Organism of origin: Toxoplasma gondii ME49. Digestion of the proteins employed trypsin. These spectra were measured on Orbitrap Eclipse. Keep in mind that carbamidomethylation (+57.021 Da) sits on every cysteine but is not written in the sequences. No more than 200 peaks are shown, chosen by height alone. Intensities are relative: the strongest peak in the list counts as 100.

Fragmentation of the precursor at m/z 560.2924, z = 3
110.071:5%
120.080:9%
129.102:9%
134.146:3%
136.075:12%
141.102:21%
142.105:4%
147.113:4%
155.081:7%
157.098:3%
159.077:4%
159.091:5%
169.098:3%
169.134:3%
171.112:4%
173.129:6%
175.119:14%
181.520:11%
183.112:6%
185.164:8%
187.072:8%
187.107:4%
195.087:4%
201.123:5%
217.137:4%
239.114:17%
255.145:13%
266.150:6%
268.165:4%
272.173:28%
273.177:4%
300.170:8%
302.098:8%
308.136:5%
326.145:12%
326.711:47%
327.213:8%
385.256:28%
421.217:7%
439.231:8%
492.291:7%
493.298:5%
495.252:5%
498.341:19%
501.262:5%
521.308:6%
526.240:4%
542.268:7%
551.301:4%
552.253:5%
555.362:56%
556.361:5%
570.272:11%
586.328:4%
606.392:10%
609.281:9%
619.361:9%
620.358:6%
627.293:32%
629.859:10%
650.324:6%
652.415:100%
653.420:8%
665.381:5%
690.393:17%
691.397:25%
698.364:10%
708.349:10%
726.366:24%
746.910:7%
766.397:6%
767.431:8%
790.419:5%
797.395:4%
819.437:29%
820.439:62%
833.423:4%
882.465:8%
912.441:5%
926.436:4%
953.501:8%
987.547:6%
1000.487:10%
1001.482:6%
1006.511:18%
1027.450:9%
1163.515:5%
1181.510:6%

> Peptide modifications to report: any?
No modifications to list.

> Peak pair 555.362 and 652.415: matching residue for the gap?
With a residue mass of 97.053, proline (P) matches the gap of 97.053.

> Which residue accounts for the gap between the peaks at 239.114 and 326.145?
It works out to 87.031, which fits serine (S) (residue mass 87.032).

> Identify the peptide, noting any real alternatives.
THSIMGVADDPGILPR
Conf.: 99%

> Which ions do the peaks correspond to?
175.119 y1; 272.173 y2; 385.256 y3; 498.341 y4; 555.362 y5; 652.415 y6; 326.711 y6²⁺; 767.431 y7; 882.465 y8; 953.501 y9; 239.114 b2; 326.145 b3; 439.231 b4; 570.272 b5; 627.293 b6; 726.366 b7; 797.395 b8; 1027.450 b10; 1181.510 b12; 255.145 y2-NH3; 308.136 b3-H2O; 421.217 b4-H2O; 552.253 b5-H2O; 609.281 b6-H2O; 708.349 b7-H2O; 1163.515 b12-H2O; 698.364 a7; 129.102 internal GV-CO; 155.081 internal PG; 157.098 internal GV; 159.077 internal AD-CO; 171.112 internal VA; 173.129 internal SI-CO; 183.112 internal SI-H2O; 187.072 internal AD; 201.123 internal SI; 268.165 internal PGI; 302.098 internal ADD; 110.071 immonium H; 273.177 y2 iso1; 327.213 y6²⁺ iso1; 556.361 y5 iso1; 653.420 y6 iso1

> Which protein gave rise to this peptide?
Kinesin heavy chain, putative (TGME49_273560, A0A125YU28), residues 153 to 168.